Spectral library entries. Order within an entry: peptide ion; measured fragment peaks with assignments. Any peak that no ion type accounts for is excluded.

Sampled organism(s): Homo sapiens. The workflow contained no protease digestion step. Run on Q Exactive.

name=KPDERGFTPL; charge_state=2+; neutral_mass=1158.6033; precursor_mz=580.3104
| Peak m/z | intensity | assignment |
| --- | --- | --- |
| 226.15 | 3.3 | b2 |
| 229.15 | 26.8 | y2 |
| 330.20 | 1.7 | y3 |
| 341.18 | 1.9 | b3 |
| 505.76 | 1.4 | b9-H2O 2+ |
| 506.25 | 1.0 | b9-NH3 2+ |
| 571.31 | 6.3 | precursor-H2O 2+ |
| 690.40 | 1.7 | y6 |
| 801.42 | 1.2 | y7-H2O |
| 819.43 | 14.2 | y7 |
| 830.42 | 2.5 | b7 |
| 903.46 | 5.3 | a8 |
| 913.45 | 21.8 | b8-H2O |
| 917.43 | 2.3 | y8-NH3 |
| 931.46 | 16.5 | b8 |
| 934.46 | 13.8 | y8 |
| 1013.50 | 2.2 | y9-H2O |
| 1028.52 | 4.1 | b9 |
| 1031.52 | 76.6 | y9 |
| 1159.61 | 100.0 | precursor |
$$$$
Conf.: 0.99

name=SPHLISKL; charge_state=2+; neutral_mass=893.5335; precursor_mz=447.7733
| Peak m/z | intensity | assignment |
| --- | --- | --- |
| 132.10 | 14.9 | y1 |
| 157.10 | 8.5 | a2 |
| 185.09 | 8.9 | b2 |
| 260.20 | 6.6 | y2 |
| 304.14 | 10.6 | b3-H2O |
| 322.15 | 10.1 | b3 |
| 364.23 | 10.9 | internal HLI |
| 407.24 | 24.8 | a4 |
| 435.23 | 12.2 | b4 |
| 451.27 | 10.0 | internal HLIS |
| 460.31 | 13.0 | y4 |
| 548.32 | 10.3 | b5 |
| 573.39 | 15.9 | y5 |
| 635.35 | 7.6 | b6 |
| 710.46 | 100.0 | y6 |
| 807.51 | 18.7 | y7 |
$$$$
Conf.: 0.99